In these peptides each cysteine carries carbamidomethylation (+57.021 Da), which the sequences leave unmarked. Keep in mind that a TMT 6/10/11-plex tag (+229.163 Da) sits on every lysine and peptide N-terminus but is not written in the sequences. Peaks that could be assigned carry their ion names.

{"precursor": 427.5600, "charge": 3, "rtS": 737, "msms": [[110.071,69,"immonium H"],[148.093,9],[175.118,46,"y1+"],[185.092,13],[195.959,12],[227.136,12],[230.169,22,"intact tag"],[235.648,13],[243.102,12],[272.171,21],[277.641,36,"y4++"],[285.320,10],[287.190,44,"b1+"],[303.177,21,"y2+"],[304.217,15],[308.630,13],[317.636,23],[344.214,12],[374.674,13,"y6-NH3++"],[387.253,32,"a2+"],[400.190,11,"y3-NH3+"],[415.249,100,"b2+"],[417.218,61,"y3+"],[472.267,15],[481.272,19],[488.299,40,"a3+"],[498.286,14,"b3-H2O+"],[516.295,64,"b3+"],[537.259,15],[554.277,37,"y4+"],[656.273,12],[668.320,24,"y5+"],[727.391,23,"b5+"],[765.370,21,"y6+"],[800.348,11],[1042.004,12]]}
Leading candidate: GQTPNHNQR - 99%
Molecular formula: C49[13C]4H86N19[15N]O17; Explained intensity: 73%; Cleavages seen: 8 of 8; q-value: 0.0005; Protein's organism: Mus musculus; Residues whose order the peaks leave open: none

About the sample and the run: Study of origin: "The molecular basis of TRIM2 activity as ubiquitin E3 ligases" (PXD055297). Species listed for the study: Homo sapiens and Mus musculus. Recorded for this sample: method: TMT isobaric labelling, high pH reversed-phase fractionation, nanoLC-MS/MS DDA; fraction: fraction 3. enzyme=trypsin. The data were collected using HCD fragmentation.